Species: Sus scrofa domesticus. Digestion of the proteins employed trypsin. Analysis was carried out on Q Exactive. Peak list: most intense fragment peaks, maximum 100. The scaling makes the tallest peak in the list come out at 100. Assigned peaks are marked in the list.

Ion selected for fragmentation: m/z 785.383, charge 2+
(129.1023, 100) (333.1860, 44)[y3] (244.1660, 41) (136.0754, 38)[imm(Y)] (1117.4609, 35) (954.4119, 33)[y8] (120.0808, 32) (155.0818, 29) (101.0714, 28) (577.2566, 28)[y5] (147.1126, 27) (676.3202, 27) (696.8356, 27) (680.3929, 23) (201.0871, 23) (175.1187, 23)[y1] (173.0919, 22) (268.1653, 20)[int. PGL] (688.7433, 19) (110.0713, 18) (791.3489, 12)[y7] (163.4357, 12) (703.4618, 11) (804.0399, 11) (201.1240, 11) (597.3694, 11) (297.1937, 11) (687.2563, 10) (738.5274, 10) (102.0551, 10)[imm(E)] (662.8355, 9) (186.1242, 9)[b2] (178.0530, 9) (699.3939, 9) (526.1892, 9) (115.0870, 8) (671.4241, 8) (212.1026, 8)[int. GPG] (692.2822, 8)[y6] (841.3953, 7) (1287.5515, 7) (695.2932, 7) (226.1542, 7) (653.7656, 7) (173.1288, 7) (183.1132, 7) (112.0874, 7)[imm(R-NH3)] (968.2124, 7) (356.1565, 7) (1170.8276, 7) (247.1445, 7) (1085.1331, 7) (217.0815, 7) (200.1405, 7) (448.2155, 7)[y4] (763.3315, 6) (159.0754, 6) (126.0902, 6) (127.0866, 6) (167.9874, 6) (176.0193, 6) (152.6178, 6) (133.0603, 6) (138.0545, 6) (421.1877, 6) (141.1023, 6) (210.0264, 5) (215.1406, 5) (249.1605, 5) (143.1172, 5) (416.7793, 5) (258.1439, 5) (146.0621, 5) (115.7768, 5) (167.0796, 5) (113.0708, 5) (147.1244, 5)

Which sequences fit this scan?
KGPGLYYVDEN(deam)GTR
Conf.: very strong, 99%

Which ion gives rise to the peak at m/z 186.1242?
m/z 186.1242 represents b2, namely the first 2 residues (KG), charge 1+.

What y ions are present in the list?
y1, y3, y4, y5, y6, y7 and y8.